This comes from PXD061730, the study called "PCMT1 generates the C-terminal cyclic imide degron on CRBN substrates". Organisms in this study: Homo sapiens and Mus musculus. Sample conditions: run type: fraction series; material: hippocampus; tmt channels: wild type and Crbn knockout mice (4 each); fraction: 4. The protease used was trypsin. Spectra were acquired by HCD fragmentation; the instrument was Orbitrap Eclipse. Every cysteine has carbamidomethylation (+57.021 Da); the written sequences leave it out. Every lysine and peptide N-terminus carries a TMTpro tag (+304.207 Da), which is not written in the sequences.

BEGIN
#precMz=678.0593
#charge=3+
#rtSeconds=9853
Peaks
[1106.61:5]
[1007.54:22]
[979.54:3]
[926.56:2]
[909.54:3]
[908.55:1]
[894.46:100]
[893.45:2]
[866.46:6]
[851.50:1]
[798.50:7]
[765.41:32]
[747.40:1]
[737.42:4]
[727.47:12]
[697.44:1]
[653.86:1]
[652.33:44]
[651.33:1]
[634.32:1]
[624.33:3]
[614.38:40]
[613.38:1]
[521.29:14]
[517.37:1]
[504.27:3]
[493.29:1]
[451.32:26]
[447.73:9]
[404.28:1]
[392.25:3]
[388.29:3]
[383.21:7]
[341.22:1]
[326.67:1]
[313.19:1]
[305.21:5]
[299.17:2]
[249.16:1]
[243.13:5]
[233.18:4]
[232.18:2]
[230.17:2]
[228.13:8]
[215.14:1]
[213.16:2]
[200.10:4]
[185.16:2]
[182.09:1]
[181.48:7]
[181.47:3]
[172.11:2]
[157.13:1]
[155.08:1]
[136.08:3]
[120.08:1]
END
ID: SEMLEIVQAIYK [secure]
Mods: only the fixed ones
Calculated mass: 2031.1571 Da
Error: -0.5 ppm
Bonds covered: 11 of 11
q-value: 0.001
Precursor neutral mass: 2031.156 Da
Order taken from the database: none
Matched peaks:
y(1): 451.32
y(2): 614.38
y(3): 727.47
y(4): 798.50
y(5): 926.56
b(1): 392.25
b(2): 521.29
b(3): 652.33
b(4): 765.41
b(5): 894.46
b(6): 1007.54
b(7): 1106.61
y(5)-NH3: 909.54
b(3)-H2O: 634.32
b(4)-H2O: 747.40
a(2): 493.29
a(3): 624.33
a(4): 737.42
a(5): 866.46
a(6): 979.54
internal QA-CO: 172.11
internal IV-CO: 185.16
internal QA: 200.10
internal IV: 213.16
internal LE-CO: 215.14
internal VQ: 228.13
internal LE: 243.13
internal VQA: 299.17
internal QAI: 313.19
internal IVQ: 341.22
imm Y: 136.08
whole tag: 305.21